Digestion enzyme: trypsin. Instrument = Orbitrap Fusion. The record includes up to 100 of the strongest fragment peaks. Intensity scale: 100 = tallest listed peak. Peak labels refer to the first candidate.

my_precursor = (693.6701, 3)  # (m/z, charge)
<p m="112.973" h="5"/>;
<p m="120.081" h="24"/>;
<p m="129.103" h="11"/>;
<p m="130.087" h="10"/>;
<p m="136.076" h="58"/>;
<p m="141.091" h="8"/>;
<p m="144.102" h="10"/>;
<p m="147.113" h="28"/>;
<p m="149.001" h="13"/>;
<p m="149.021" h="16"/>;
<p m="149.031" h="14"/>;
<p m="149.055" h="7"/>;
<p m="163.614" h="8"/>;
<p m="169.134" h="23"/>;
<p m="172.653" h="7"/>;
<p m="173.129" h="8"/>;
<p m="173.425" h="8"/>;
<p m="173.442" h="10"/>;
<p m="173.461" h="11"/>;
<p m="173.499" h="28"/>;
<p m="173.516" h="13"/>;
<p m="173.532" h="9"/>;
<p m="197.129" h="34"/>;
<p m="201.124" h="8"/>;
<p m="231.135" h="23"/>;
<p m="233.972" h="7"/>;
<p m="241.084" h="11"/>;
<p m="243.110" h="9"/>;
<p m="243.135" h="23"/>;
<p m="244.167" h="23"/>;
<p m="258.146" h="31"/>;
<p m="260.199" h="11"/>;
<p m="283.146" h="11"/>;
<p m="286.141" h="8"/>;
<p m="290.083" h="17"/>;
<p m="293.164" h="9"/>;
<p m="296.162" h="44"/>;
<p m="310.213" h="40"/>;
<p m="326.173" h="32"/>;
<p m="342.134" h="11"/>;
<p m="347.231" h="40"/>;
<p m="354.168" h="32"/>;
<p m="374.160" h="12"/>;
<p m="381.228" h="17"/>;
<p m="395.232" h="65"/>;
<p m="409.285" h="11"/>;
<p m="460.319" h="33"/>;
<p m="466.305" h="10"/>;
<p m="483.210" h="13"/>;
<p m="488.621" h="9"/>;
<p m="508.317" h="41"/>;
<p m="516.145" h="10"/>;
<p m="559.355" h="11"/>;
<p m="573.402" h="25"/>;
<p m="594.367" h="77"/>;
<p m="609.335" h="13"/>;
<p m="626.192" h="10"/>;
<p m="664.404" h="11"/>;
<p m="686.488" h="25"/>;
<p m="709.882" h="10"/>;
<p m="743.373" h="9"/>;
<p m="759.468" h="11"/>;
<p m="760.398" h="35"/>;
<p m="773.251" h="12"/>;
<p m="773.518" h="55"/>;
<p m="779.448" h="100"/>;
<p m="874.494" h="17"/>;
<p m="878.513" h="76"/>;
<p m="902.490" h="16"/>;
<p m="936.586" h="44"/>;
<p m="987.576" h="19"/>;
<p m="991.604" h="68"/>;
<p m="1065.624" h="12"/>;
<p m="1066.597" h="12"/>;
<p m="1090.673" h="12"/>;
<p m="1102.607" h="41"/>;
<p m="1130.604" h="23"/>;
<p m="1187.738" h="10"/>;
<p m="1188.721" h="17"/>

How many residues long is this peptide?
The peptide has 17 residues.

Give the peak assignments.
y1 +K at 147.113, y2 +I at 260.199, y3 +S at 347.231, y4 +L at 460.319, y5 +L at 573.402, y6 +L at 686.488, y7 +S at 773.518, y8 +Y at 936.586, y9 +E at 1065.624, b2 +[Gln->pyro-Glu]-QE at 241.084, b3 +I at 354.168, b4 +E at 483.210, y1-H2O at 129.103, y1-NH3 at 130.087, y12-NH3++ at 709.882, a3 at 326.173, Y immonium at 136.076

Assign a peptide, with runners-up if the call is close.
  [Gln->pyro-Glu]-QEIEC[Carboxymethyl]QNQEYSLLLSIK (99%)